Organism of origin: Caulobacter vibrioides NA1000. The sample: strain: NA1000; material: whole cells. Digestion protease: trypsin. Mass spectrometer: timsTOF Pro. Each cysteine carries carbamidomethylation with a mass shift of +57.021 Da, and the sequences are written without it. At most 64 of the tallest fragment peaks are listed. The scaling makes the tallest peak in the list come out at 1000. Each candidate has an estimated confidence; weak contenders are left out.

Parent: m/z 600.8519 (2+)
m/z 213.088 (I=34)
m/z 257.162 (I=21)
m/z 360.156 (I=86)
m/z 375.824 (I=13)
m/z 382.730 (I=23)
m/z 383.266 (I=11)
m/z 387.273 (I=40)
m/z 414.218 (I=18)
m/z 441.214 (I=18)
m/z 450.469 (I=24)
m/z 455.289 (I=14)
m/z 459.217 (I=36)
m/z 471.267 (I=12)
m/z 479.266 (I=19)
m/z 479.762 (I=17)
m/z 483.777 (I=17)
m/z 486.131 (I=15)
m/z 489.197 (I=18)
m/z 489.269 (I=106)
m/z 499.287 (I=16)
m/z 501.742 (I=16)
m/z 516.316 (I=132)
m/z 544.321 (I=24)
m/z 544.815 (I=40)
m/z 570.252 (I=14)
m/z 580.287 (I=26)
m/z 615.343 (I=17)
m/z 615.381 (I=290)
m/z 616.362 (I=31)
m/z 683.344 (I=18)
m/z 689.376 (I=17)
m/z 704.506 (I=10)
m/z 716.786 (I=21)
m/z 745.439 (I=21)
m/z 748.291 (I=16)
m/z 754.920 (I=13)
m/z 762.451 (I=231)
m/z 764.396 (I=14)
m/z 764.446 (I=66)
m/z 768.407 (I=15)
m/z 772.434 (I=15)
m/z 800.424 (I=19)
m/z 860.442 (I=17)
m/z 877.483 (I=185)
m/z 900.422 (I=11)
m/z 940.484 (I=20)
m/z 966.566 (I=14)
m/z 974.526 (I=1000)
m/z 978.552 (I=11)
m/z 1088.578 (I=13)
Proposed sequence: LLPDFVELVR 0.99
Formula: C57H93N13O15
Calculated monoisotopic mass: 1199.6914 Da
Error: -1.8 ppm
Intensity explained: 76%
Cleavages seen: 7 of 9
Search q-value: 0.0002
Organism: Caulobacter vibrioides
Precursor neutral mass: 1199.689 Da
Order not fixed by the main ion series: L8-R10
Matched peaks:
213.09  int(PD)
257.16  y2-NH3+
360.16  int(PDF)
387.27  y3+
489.27  int(FVEL)
499.29  y4-NH3+
516.32  y4+
544.32  y9++
615.38  y5+
745.44  y6-NH3+
762.45  y6+
860.44  y7-NH3+
877.48  y7+
974.53  y8+